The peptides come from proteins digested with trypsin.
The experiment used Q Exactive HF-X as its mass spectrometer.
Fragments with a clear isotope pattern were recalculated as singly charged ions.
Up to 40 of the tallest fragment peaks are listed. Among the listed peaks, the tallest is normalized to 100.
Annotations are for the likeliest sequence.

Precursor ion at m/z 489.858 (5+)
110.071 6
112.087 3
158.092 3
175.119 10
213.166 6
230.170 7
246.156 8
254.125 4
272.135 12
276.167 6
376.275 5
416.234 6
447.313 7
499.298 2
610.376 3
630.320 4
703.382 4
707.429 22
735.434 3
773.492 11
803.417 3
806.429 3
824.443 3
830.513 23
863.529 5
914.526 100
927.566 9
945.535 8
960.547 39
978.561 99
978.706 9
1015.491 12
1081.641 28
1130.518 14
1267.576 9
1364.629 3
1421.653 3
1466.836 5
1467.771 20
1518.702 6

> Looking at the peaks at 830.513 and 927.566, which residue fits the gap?
That is a gap of 97.053, so it matches proline (P) (residue mass 97.053).

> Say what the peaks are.
175.119 y1 +R, 246.156 y2 +A, 630.320 y6, 1015.491 y10, 1130.518 y11 +D, 1267.576 y12 +H, 1364.629 y13 +P, 1421.653 y14 +G, 1518.702 y15 +P, 773.492 b3 +(+229.16)-K(+229.16)AD, 830.513 b4 +G, 927.566 b5 +P, 1081.641 b7 +PG, 158.092 y1-17, 110.071 Imm-H, 112.087 Imm-R-17, 230.170 intact tag

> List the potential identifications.
(+229.16)-K(+229.16)ADGPPGPHDGGDRPSAEAR
Est. probability: 99%

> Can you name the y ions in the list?
y1, y2, y6, y10, y11, y12, y13, y14 and y15.

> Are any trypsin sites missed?
1 missed, following K1.

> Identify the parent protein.
TBC1 domain family member 10B (TBC1D10B, Q4KMP7), residues 784 to 803.

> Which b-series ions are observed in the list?
b3, b4, b5 and b7.